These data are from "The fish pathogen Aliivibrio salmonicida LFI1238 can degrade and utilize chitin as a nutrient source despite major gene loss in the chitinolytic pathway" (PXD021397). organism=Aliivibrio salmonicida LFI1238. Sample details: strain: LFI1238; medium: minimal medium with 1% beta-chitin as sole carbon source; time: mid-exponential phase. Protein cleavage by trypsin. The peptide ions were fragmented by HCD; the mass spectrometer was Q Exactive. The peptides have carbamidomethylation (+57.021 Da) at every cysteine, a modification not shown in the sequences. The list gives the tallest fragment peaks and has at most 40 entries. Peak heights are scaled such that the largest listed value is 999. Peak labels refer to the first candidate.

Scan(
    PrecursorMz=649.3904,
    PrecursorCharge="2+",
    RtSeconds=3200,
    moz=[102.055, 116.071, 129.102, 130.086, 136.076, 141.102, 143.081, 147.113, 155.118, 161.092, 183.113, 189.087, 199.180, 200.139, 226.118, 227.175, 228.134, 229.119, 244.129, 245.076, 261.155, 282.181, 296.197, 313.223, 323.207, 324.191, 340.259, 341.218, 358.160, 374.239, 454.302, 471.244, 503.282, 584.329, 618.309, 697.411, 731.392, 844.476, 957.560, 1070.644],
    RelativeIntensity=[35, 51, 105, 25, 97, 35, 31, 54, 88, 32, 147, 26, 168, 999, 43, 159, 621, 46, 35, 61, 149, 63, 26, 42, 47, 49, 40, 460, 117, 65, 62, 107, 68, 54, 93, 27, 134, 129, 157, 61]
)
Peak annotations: [(102.055, "imm E"), (129.102, "y1-H2O+"), (130.086, "y1-NH3+"), (147.113, "y1+"), (199.180, "int. LI-CO"), (200.139, "a2+"), (227.175, "int. LI"), (228.134, "b2+"), (229.119, "int. ID"), (244.129, "y2-NH3+"), (245.076, "int. DE"), (261.155, "y2+"), (313.223, "a3+"), (323.207, "b3-H2O+"), (324.191, "b3-NH3+"), (340.259, "int. LIL"), (341.218, "b3+"), (358.160, "int. IDE"), (374.239, "y3+"), (454.302, "b4+"), (471.244, "int. IIDE"), (503.282, "y4+"), (618.309, "y5+"), (731.392, "y6+"), (844.476, "y7+"), (957.560, "y8+"), (1070.644, "y9+")]
Peptide: NLILIIDELNK
Chance of being right: 99%
Theoretical neutral mass: 1296.7653 Da
Explained intensity: 85%
Protein: Uncharacterized protein (VSAL_I2431, B6EK61)
Residues the ladder does not order: N1-L2